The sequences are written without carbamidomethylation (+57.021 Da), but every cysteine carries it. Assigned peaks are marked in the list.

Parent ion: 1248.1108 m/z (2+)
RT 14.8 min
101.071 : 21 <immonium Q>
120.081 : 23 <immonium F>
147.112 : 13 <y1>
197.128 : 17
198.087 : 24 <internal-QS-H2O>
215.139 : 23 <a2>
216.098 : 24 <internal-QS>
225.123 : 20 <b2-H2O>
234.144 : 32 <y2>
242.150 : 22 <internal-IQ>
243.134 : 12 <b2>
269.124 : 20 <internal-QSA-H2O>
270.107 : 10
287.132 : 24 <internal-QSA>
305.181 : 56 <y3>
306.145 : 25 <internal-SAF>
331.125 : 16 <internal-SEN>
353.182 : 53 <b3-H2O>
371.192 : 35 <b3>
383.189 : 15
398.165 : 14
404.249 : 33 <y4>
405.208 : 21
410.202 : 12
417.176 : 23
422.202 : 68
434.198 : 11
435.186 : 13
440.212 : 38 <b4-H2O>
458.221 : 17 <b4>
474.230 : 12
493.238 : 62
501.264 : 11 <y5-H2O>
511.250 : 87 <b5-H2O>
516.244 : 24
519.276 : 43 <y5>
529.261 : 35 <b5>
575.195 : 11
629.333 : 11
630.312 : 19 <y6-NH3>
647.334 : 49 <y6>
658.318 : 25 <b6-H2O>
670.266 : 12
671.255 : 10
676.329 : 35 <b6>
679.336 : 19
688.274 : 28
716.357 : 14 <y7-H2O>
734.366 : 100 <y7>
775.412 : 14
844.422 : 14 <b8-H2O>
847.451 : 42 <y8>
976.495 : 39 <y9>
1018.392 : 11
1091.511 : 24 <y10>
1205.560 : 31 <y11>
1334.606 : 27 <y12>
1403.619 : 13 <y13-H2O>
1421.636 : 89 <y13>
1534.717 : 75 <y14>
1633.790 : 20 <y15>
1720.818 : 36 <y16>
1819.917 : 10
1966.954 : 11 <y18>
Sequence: EIQSAFVSVLSENDELSQDVASK [99%]
Mods: none; Theoretical neutral mass: 2494.2075 Da; Error: -0.2 ppm; Share of listed intensity explained: 76%; Cleavages seen: 21 of 22; Order not shown by the fragments: E1-I2

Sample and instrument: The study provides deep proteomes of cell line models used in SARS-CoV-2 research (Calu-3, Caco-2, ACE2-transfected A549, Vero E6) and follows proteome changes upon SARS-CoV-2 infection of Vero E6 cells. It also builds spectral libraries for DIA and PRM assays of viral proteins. Experimental condition: material: cells. The enzyme used for digestion was trypsin. The instrument in this experiment was Orbitrap Fusion Lumos.